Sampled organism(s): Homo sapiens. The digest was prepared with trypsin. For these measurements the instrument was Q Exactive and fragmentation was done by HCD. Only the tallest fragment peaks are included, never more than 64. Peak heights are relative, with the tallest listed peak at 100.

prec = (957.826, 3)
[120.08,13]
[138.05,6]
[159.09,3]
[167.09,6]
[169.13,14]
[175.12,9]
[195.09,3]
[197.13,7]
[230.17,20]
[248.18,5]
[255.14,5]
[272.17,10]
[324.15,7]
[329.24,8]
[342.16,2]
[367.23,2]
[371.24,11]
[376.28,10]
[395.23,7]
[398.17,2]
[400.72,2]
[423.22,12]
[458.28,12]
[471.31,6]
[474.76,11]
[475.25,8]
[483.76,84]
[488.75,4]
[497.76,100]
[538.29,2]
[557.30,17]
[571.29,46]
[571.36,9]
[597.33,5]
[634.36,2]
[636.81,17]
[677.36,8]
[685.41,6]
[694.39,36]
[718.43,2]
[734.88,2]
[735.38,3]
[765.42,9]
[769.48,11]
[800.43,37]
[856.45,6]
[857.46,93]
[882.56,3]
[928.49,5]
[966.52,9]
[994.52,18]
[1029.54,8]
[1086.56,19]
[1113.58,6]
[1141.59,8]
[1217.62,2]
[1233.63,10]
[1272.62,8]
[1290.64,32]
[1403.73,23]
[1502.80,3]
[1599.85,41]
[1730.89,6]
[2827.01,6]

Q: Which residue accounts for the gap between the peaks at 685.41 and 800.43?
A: Gap 115.02: aspartate (D), residue mass 115.03.

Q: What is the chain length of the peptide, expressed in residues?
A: It contains 24 residues.

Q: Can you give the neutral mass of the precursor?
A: It is 2870.456 Da, since (m/z − 1.00728) × 3 gives that value.

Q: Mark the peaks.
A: Imm-F = 120.08, internal GH-CO = 167.09, internal PV-CO = 169.13, y1 = 175.12, internal GH = 195.09, internal PV = 197.13, whole tag = 230.17, y2-NH3 = 255.14, y2 = 272.17, internal PPE = 324.15, b1 = 329.24, internal GHF = 342.16, internal PVLG = 367.23, y3 = 371.24, internal PPEV = 423.22, b2 = 458.28, b7-H2O(2+) = 488.75, b7(2+) = 497.76, b8(2+) = 571.29, b3 = 571.36, y5 = 597.33, b9(2+) = 636.81, y6-NH3 = 677.36, b4 = 685.41, y6 = 694.39, b11(2+) = 734.88, b11(2+) isotope = 735.38, y7 = 765.42, b5 = 800.43, b6 = 857.46, y8 = 928.49, a7 = 966.52, b7 = 994.52, y9 = 1029.54, y10 = 1086.56, a8 = 1113.58, b8 = 1141.59, y11 = 1233.63, b9 = 1272.62, y12 = 1290.64, y13 = 1403.73, y14 = 1502.80, y15 = 1599.85, y16 = 1730.89

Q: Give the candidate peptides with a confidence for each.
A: (tmt)-VELNDGHFMPVLGFGTYAPPEVPR
ID confidence: 0.99